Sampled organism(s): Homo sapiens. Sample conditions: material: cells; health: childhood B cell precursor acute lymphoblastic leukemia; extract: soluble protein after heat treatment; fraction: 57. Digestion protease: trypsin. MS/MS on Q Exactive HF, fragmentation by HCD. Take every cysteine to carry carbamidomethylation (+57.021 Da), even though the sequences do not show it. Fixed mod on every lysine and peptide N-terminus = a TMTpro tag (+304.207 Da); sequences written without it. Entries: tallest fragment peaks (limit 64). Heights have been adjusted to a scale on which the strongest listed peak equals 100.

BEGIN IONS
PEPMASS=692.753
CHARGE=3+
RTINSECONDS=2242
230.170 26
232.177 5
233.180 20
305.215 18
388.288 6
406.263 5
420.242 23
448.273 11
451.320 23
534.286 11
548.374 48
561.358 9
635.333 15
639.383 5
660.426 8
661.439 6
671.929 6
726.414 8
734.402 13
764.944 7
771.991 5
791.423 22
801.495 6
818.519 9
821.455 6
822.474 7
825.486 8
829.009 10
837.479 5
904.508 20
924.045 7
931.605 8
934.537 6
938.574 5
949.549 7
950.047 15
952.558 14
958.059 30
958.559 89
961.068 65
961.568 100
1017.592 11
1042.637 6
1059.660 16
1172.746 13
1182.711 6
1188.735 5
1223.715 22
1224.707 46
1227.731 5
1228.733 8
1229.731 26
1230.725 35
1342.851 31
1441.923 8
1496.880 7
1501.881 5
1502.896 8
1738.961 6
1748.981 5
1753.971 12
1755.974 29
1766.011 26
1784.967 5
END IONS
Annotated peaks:
- 305.215: whole tag
- 420.242: b1
- 451.320: y1
- 534.286: b2
- 548.374: y2
- 635.333: b3
- 671.929: y9++
- 734.402: b4
- 764.944: b11++
- 771.991: y11++
- 791.423: b5
- 801.495: y4-NH3
- 818.519: y4
- 829.009: y12++
- 904.508: b6
- 931.605: y5
- 1017.592: b7
- 1042.637: y6-NH3
- 1059.660: y6
- 1172.746: y7
- 1342.851: y9
- 1441.923: y10
Best hit: N[+0.9840]NTVGLIQLNRPK
Posterior probability: 0.98
Lower-ranked matches: nothing close
Calculated mass: 2075.2348 Da
Share of listed intensity explained: 31%
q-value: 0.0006
Organism: Homo sapiens
Neutral mass: 2075.237 Da
Stretches of unproven order: N10-R11